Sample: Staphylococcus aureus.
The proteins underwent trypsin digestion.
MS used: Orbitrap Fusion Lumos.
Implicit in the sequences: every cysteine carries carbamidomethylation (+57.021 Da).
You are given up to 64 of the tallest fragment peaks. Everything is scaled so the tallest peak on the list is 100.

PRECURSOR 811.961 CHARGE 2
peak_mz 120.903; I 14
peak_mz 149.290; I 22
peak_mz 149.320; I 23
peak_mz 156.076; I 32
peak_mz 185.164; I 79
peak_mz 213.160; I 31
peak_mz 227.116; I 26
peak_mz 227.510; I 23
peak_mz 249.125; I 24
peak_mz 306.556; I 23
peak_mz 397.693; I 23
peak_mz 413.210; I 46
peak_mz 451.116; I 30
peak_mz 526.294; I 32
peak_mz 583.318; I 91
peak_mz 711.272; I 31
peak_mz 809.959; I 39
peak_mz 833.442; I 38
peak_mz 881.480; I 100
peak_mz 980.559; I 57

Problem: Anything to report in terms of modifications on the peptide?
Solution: No, there is none to report.

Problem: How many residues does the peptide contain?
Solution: A total of 16 residues.

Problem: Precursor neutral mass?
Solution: A neutral mass of 1621.907 Da follows from (m/z − 1.00728) × 2.

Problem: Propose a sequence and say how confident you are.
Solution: LVETSLVNAIGISVAH, very strong

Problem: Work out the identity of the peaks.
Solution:
y1: 156.076
a2: 185.164
b2: 213.160
y2: 227.116
y4: 413.210
y5: 526.294
y6: 583.318
y9: 881.480
y10: 980.559

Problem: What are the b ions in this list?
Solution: b2.

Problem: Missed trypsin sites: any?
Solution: No missed sites.

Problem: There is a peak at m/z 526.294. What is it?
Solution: m/z 526.294 is y5: the last 5 residues (ISVAH), charge 1+.

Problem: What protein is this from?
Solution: Pyruvate kinase (pyk, Q99TG5), residues 350 to 365.